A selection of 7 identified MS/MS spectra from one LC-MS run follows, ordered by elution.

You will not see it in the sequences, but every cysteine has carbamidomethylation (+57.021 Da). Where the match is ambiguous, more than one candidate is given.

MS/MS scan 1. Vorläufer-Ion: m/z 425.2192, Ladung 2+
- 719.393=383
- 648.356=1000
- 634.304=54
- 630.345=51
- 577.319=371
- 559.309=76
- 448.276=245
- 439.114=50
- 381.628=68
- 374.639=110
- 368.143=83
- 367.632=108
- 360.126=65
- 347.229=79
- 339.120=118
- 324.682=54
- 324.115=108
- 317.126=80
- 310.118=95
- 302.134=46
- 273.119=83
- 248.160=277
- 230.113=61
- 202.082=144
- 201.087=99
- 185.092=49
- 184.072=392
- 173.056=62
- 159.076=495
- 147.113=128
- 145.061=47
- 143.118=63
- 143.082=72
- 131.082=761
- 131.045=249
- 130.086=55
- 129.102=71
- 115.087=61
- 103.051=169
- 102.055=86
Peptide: [+43.0058]-SAAETVTK (99%)
Ions assigned:
* 648.36 = y6
* 184.07 = b2-18
* 719.39 = y7
* 577.32 = y5
* 248.16 = y2
* 131.05 = b1
* 448.28 = y4
* 103.05 = a1
* 202.08 = b2
* 147.11 = y1
* 201.09 = int. AE
* 102.06 = imm. E
* 273.12 = b3
* 347.23 = y3
* 559.31 = y5-18
* 143.08 = int. AA
* 129.10 = y1-18
* 115.09 = int. AA-28
* 130.09 = y1-17
* 324.68 = y6^2+
* 630.35 = y6-18
* 302.13 = int. AET

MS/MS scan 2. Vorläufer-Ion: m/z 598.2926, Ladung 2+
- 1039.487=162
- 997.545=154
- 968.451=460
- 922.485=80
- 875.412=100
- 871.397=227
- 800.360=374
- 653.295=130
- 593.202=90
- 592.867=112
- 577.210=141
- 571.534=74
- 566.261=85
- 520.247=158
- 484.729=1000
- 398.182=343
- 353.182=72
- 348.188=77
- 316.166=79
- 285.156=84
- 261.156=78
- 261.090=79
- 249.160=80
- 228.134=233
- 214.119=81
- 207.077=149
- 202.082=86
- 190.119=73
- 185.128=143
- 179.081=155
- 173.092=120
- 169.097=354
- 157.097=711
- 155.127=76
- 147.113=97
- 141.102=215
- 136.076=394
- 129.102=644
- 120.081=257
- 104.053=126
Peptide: [+43.0058]-IAPAFSSMSNK (99%)
Ions assigned:
* 484.73 = y9^2+
* 157.10 = b1
* 129.10 = a1
* 968.45 = y9
* 800.36 = y7
* 169.10 = int. AP
* 120.08 = imm. F
* 228.13 = b2
* 871.40 = y8
* 141.10 = int. AP-28
* 1039.49 = y10
* 520.25 = y10^2+
* 653.30 = y6
* 104.05 = imm. M
* 147.11 = y1
* 202.08 = int. SN
* 566.26 = y5
* 316.17 = int. PAF
* 261.16 = y2
* 348.19 = y3

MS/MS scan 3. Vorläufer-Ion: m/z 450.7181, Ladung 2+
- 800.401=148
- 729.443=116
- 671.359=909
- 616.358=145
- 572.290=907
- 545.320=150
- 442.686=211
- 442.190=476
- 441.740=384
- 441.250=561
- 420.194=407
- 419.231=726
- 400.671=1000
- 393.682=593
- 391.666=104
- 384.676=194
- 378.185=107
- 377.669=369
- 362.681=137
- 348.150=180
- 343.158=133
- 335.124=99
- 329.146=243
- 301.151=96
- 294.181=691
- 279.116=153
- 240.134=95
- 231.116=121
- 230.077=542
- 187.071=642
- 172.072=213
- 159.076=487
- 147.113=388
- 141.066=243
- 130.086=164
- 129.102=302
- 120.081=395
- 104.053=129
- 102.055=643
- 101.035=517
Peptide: [+43.0058]-GEVMFFK (99%)
Ions assigned:
* 671.36 = y5
* 572.29 = y4
* 294.18 = y2
* 102.06 = imm. E
* 441.25 = y3
* 230.08 = b2
* 101.04 = b1
* 120.08 = imm. F
* 147.11 = y1
* 129.10 = y1-18
* 329.15 = b3
* 130.09 = y1-17
* 279.12 = int. MF
* 800.40 = y6
* 104.05 = imm. M
* 231.12 = int. VM
* 378.19 = int. VMF
* 301.15 = a3

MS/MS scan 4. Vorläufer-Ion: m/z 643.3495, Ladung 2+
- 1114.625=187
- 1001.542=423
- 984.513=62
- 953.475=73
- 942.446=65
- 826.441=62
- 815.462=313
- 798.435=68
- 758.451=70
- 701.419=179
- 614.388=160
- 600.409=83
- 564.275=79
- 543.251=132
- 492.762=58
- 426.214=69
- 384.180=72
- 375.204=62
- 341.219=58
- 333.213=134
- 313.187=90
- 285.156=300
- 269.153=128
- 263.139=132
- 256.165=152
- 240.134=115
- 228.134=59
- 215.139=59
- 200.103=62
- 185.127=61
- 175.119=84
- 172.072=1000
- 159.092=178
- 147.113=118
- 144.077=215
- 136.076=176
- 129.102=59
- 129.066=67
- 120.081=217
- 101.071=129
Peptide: [+43.0058]-QIWNSPAISVK (99%)
Ions assigned:
* 172.07 = b1
* 1001.54 = y9
* 815.46 = y8
* 285.16 = b2
* 144.08 = a1
* 1114.63 = y10
* 701.42 = y7
* 159.09 = imm. W
* 614.39 = y6
* 333.21 = y3
* 101.07 = imm. Q
* 147.11 = y1
* 953.48 = b8
* 798.44 = y8-17
* 984.51 = y9-17
* 185.13 = int. AI
* 129.10 = y1-18
* 492.76 = y9-17^2+

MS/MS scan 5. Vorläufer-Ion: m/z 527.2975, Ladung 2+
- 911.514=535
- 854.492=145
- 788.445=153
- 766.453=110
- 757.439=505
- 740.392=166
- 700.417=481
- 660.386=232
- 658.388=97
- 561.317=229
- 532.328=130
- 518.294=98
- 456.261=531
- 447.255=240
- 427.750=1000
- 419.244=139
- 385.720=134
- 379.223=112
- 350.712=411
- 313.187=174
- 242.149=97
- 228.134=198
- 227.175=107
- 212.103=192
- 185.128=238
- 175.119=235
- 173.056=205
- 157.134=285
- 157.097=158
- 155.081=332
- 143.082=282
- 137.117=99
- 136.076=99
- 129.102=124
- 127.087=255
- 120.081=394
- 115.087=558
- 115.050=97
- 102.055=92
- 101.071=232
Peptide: [+43.0058]-VGPGPALMLR (99%)
Ions assigned:
* 427.75 = y8^2+
* 115.09 = a1
* 911.51 = y9
* 456.26 = y9^2+
* 757.44 = y7
* 700.42 = y6
* 350.71 = y6^2+
* 155.08 = int. GP
* 157.13 = int. AL-28
* 143.08 = b1
* 127.09 = int. GP-28
* 185.13 = int. AL
* 175.12 = y1
* 212.10 = int. GPG
* 854.49 = y8
* 419.24 = y3
* 532.33 = y4
* 379.22 = y7^2+
* 518.29 = precursor-18^2+

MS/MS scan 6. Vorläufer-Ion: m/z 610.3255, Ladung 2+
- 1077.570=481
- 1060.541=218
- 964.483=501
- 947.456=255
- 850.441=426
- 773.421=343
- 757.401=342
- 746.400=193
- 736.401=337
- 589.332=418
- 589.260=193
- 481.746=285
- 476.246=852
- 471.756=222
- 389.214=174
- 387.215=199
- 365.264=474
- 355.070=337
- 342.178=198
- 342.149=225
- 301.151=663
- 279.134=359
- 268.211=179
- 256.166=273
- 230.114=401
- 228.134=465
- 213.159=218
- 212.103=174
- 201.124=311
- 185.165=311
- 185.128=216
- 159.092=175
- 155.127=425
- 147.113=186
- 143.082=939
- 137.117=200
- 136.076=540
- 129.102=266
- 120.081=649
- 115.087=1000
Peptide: [+43.0058]-VLNNFISNQK (99%)
Ions assigned:
* 115.09 = a1
* 143.08 = b1
* 476.25 = y4
* 120.08 = imm. F
* 964.48 = y8
* 1077.57 = y9
* 228.13 = int. LN
* 850.44 = y7
* 589.33 = y5
* 736.40 = y6
* 201.12 = int. IS
* 256.17 = b2
* 129.10 = y1-18
* 947.46 = y8-17
* 1060.54 = y9-17
* 342.18 = int. LNN
* 147.11 = y1
* 389.21 = y3

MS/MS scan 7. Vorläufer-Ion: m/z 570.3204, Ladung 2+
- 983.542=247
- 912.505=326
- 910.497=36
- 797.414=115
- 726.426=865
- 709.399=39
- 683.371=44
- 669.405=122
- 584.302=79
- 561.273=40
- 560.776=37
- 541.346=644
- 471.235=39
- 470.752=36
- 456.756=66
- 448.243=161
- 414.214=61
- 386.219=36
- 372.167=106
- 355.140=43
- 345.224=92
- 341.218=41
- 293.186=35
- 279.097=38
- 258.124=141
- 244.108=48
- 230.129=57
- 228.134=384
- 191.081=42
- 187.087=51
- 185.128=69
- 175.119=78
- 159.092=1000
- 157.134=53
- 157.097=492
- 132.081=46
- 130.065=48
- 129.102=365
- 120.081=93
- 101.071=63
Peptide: [+43.0058]-LAWGQPVGLR (99%)
Ions assigned:
* 159.09 = imm. W
* 726.43 = y7
* 541.35 = y5
* 157.10 = b1
* 228.13 = b2
* 129.10 = a1
* 912.51 = y8
* 983.54 = y9
* 448.24 = y8-17^2+
* 258.12 = int. AW
* 669.41 = y6
* 372.17 = int. WGQ
* 345.22 = y3
* 175.12 = y1
* 456.76 = y8^2+
* 101.07 = imm. Q
* 414.21 = b3
* 230.13 = int. AW-28
* 244.11 = int. WG
* 709.40 = y7-17
* 471.24 = b4
* 386.22 = a3

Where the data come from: Species: Homo sapiens. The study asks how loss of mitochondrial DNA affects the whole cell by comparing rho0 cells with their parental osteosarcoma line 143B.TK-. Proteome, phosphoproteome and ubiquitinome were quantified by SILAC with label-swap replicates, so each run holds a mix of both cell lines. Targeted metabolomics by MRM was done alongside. Sample details: material: cells; strain: 143B.TK- and its rho0 derivative (mixed); method: SILAC labelling, Q Exactive; silac mix: rho0 cells versus parental 143B.TK- cells. The proteins underwent trypsin digestion. Dissociation method: HCD.